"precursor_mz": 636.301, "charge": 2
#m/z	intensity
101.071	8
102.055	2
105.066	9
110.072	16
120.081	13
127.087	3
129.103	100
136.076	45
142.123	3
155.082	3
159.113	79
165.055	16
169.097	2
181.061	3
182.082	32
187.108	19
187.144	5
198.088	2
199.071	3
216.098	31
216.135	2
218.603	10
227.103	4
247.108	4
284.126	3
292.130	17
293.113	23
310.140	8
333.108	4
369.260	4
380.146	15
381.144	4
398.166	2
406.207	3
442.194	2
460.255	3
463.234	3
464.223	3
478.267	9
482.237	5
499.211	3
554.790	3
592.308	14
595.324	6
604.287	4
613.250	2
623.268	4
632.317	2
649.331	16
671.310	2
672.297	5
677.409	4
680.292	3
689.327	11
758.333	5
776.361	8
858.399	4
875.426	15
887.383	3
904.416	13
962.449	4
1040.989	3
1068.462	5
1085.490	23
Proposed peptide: SVKYNGPESQY
Assignment confidence: 99%
Theoretical neutral mass: 1270.5830 Da | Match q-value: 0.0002 | Measured neutral mass: 1270.587 Da
Peaks accounted for: 159.11 [a2]; 136.08 [Y immonium]; 182.08 [y1]; 216.10 [internal SQ]; 1085.49 [y9]; 293.11 [y2-NH3]; 187.11 [b2]; 292.13 [y2-H2O]; 649.33 [b6]; 875.43 [b8]; 380.15 [y3-NH3]; 592.31 [b5]; 478.27 [b4]; 310.14 [y2]; 101.07 [Q immonium]; 1068.46 [y9-NH3]; 623.27 [y5]; 858.40 [b8-NH3]; 227.10 [internal PE]; 406.21 [internal KYN]; 155.08 [internal GP]; 460.26 [b4-H2O]; 284.13 [internal GPE]; 127.09 [internal GP-CO]; 680.29 [y6]; 198.09 [internal SQ-H2O]; 169.10 [b2-H2O]; 442.19 [internal PESQ]; 102.06 [E immonium]; 398.17 [internal NGPE]

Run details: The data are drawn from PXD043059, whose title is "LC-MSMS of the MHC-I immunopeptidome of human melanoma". Origin (species): Homo sapiens. Sample conditions: extract: MHC class I immunoprecipitated peptides. No protease step here; the peptides were measured undigested. Tandem mass spectra were obtained on orbitrap.